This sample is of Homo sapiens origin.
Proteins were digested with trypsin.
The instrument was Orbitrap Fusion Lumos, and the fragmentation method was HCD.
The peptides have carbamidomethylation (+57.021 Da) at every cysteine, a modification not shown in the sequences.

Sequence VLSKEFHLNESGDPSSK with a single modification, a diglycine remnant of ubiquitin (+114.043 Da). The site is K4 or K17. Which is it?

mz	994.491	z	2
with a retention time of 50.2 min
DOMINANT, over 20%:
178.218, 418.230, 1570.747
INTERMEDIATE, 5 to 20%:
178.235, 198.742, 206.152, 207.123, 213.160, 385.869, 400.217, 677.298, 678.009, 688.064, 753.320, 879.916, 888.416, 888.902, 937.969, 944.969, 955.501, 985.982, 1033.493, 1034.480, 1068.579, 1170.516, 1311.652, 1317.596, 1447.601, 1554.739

The modification must be on K4, not on K17, to fit y4 at 418.230, y12 at 1317.596 and b13 at 1570.747. The location is K4: VLSK[GG]EFHLNESGDPSSK.

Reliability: 0.99
Identified fragments: {"418.230": "y4", "677.298": "y7", "1033.493": "y10", "1170.516": "y11", "1317.596": "y12", "888.416": "y15^2", "944.969": "y16^2", "213.160": "b2", "955.501": "b7", "1068.579": "b8", "1311.652": "b10", "1570.747": "b13", "400.217": "y4-18", "879.916": "y15-17^2", "985.982": "precursor-17^2"}